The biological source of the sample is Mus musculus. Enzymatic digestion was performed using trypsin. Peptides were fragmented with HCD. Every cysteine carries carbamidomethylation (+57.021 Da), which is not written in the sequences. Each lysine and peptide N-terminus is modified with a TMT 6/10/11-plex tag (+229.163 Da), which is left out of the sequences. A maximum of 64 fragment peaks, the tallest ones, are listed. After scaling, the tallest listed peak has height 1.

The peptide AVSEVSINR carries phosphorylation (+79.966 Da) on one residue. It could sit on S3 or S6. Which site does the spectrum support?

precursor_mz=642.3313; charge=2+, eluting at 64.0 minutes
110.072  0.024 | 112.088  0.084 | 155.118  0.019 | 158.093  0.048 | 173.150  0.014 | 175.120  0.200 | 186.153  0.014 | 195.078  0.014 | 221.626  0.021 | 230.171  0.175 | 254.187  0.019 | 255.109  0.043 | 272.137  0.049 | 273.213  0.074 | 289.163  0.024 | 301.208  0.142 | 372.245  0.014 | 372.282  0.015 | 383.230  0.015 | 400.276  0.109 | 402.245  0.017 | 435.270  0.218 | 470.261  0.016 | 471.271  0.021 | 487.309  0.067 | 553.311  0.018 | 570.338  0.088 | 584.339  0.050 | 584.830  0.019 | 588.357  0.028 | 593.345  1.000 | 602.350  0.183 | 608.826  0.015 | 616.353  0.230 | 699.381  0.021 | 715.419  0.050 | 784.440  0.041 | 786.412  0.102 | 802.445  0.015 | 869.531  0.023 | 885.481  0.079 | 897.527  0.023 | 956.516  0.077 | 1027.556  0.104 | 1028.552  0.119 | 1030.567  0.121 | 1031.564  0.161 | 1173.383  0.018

The peptide is AVSEVS(ph)INR, with the modification on S6. The modification must be on S6, not on S3, to fit b3 at 487.309, b4 at 616.353 and b5 at 715.419.

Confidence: very strong, 99%
Peak annotations:
175.12 → y1
289.16 → y2
402.25 → y3
301.21 → b1
400.28 → b2
487.31 → b3
616.35 → b4
715.42 → b5
158.09 → y1-NH3
272.14 → y2-NH3
471.27 → y4-H3PO4
570.34 → y5-H3PO4
699.38 → y6-H3PO4
786.41 → y7-H3PO4
885.48 → y8-H3PO4
784.44 → b6-H3PO4
897.53 → b7-H3PO4
273.21 → a1
372.28 → a2
588.36 → a4
593.35 → parent-H3PO4^2
112.09 → R-NH3 immonium
230.17 → intact tag